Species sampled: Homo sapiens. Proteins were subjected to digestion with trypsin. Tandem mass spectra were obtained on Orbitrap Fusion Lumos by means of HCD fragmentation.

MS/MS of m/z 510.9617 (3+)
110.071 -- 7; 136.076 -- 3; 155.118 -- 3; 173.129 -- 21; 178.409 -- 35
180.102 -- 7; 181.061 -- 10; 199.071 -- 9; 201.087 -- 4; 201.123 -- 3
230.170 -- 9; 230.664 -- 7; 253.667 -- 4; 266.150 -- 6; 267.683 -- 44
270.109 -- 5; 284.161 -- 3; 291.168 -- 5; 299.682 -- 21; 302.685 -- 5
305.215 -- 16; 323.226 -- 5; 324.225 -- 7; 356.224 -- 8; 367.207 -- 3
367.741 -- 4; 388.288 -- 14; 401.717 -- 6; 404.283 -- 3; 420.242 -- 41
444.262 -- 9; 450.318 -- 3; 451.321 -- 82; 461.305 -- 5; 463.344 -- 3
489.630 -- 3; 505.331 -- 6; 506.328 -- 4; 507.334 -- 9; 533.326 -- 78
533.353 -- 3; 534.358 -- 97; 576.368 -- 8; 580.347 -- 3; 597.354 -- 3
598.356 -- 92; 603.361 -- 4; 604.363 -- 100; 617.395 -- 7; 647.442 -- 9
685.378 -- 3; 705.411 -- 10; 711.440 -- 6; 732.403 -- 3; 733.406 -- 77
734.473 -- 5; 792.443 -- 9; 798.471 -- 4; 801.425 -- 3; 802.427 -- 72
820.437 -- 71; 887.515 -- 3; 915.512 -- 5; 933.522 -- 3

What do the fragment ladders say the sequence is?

Taking the precursor at m/z 510.9617 with its charge of 3+, we get a neutral mass of 1529.863 Da.

y ions: C-terminus first, starting mass water plus a proton (19.018):
y1 451.321: +432.303 = K(+304.21)
y2 598.356: +147.035 = M(+15.99)
y3 711.440: +113.084 = L/I
y4 798.471: +87.031 = S
Gap between the last y ion and the whole peptide (MH+): 732.40 = a stretch of undetermined residues

b-ion ladder, read starting at the N-terminus, from a single proton (1.007):
b1 420.242: +419.235 = D with the terminal +304.21
b2 533.326: +113.084 = L/I
b3 604.363: +71.037 = A
b4 733.406: +129.043 = E
b5 820.437: +87.031 = S
b6 933.522: +113.085 = L/I
How far from the last b ion to MH+ minus water? 579.34 = a gap that fits K(+304.21) + M(+15.99) (order open)

The peptide comes out as [TMTpro]-DLAESIM[Oxidation]K[TMTpro], calculated mass 1529.862 Da. Telling L from I takes more than these masses.

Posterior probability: 99%
Identified fragments: y1 = 451.32, y2 = 598.36, y2++ = 299.68, y3 = 711.44, y3++ = 356.22, y4 = 798.47, b1 = 420.24, b2 = 533.33, b3 = 604.36, b4 = 733.41, b5 = 820.44, b6 = 933.52, y2-CH4SO = 534.36, y2-H2O = 580.35, y2-CH4SO++ = 267.68, y2-NH3++ = 291.17, y3-CH4SO = 647.44, y3-CH4SO++ = 324.23, y4-CH4SO = 734.47, b5-H2O = 802.43, b6-H2O = 915.51, a2 = 505.33, a3 = 576.37, a4 = 705.41, a5 = 792.44, parent-CH4SO+++ = 489.63, SI-CO internal = 173.13, AE internal = 201.09, SI internal = 201.12, tag ion = 305.22